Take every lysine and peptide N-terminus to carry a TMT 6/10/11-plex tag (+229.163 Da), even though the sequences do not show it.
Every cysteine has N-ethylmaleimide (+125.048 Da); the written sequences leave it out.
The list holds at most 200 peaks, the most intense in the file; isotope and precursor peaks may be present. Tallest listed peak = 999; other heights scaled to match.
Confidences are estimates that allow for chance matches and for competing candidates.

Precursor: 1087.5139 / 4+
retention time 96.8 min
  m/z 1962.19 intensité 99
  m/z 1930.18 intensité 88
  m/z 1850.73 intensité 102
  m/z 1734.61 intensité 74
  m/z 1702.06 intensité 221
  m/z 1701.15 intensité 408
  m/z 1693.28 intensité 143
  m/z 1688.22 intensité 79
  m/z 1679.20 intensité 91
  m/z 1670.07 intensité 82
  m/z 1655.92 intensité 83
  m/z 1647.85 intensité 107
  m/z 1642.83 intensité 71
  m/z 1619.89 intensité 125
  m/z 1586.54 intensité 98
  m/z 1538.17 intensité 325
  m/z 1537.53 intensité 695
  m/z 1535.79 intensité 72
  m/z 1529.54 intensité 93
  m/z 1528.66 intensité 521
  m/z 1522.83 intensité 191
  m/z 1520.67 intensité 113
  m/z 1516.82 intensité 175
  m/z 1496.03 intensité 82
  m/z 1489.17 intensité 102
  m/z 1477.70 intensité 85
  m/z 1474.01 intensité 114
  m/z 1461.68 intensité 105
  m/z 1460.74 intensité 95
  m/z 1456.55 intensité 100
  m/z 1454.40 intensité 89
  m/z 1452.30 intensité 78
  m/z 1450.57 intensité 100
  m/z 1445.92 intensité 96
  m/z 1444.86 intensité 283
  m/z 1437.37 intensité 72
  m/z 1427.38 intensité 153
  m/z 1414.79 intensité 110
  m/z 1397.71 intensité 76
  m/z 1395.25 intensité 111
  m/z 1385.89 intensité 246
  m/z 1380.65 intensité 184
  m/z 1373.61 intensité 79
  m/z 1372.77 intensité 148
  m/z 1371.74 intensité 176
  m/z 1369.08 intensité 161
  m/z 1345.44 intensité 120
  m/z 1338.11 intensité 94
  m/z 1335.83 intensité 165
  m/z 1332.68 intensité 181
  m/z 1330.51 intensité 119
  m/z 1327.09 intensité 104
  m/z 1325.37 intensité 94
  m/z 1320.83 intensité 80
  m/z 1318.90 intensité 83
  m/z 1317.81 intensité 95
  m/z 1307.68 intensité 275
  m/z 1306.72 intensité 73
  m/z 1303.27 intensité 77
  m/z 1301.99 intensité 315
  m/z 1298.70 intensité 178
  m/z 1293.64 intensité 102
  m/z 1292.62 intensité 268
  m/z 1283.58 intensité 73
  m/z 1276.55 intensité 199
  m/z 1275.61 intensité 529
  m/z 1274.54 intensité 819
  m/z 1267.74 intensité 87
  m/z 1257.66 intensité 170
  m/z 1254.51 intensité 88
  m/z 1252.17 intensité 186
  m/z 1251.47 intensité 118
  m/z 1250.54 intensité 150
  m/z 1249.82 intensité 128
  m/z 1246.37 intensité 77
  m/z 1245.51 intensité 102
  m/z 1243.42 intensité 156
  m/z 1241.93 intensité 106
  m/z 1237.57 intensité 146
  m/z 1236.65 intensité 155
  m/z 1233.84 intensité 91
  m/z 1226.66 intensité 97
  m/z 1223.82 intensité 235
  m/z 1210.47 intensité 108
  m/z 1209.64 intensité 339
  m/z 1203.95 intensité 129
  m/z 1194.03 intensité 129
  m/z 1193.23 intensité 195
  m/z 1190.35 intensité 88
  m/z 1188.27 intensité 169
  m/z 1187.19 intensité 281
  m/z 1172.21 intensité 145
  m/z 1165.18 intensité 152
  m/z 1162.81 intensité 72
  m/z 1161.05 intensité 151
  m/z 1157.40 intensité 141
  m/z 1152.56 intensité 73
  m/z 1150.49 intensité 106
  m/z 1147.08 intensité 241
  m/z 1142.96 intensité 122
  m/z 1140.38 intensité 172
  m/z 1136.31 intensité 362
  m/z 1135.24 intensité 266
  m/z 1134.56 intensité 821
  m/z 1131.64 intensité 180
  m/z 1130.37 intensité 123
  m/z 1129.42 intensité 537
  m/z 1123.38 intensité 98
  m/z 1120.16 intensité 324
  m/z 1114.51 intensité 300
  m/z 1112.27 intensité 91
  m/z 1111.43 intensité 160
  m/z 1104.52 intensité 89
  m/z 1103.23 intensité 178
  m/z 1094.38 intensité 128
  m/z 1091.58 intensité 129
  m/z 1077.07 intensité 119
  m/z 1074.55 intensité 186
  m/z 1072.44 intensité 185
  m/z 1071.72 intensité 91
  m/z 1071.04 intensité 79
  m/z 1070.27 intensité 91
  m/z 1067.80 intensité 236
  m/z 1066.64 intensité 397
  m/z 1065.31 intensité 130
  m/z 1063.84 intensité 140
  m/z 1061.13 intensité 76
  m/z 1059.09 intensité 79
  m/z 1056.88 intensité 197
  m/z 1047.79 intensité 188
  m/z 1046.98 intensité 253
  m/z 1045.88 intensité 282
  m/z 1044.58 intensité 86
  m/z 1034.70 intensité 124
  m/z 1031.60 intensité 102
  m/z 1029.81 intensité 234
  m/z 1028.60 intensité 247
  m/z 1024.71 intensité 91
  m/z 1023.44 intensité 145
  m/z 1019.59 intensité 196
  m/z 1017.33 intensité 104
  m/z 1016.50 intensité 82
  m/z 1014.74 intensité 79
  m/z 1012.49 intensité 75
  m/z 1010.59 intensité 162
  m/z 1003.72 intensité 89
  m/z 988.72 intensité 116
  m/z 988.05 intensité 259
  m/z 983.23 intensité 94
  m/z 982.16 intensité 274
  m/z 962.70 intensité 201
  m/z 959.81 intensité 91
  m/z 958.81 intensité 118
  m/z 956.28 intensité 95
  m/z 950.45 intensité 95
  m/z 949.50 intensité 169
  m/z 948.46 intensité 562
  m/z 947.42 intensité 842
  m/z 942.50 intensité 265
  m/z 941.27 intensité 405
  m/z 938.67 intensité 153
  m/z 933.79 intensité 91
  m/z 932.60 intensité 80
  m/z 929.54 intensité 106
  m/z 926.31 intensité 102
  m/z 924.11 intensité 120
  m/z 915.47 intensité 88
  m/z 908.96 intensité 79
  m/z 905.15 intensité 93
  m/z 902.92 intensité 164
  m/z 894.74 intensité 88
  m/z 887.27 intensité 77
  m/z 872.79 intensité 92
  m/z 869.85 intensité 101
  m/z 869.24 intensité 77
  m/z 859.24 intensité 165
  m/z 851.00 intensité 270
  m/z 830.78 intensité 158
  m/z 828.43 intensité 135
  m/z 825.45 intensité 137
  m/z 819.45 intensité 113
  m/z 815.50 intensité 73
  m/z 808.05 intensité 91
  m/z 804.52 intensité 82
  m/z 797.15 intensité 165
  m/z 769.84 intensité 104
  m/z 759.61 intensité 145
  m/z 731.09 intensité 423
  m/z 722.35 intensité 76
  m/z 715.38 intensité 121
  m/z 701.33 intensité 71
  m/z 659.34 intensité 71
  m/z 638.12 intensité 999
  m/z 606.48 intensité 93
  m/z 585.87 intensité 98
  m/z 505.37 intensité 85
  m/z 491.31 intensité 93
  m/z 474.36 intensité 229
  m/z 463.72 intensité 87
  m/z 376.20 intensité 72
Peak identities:
376.20,y1
505.37,y2
947.42,y6
1274.54,y9
1460.74,y11
731.09,y11(2+)
1023.44,y17(2+)
1193.23,y21(2+)
715.38,b4
828.43,b5
941.27,b6
1028.60,b7
1292.62,b9
1520.67,b10
1734.61,b12
1187.19,b19(2+)
1537.53,b26(2+)
1701.15,b29(2+)
1129.42,b8 or y20(2+)
1528.66,y26(2+) or b26-18(2+)
948.46,y6 M+1
1275.61,y9 M+1
1293.64,b9 M+1
1461.68,y11 M+1
Possible peptides:
  QLEDILSTYCVDNNQGGPAEEGAQGEPTEPEDTEK (confidence 0.99)
Modified residues: only the fixed ones; Precursor mass error: +4.7 ppm; Matched intensity: 23%; Bond coverage: 15 of 34; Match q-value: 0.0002; Organism: Mus musculus; Residues whose order the peaks leave open: Q1-D4, T8-Y9, V11-D12, Q15-P18, E20-Q24, G25-E26, P27-E29, P30-T33

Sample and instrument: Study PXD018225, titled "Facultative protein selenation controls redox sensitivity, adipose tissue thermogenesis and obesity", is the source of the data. Source species: Mus musculus. Digestion of the proteins employed trypsin. Run on LTQ Orbitrap Velos, fragmented with CID. The fragment scans are low resolution (about ±0.5 m/z).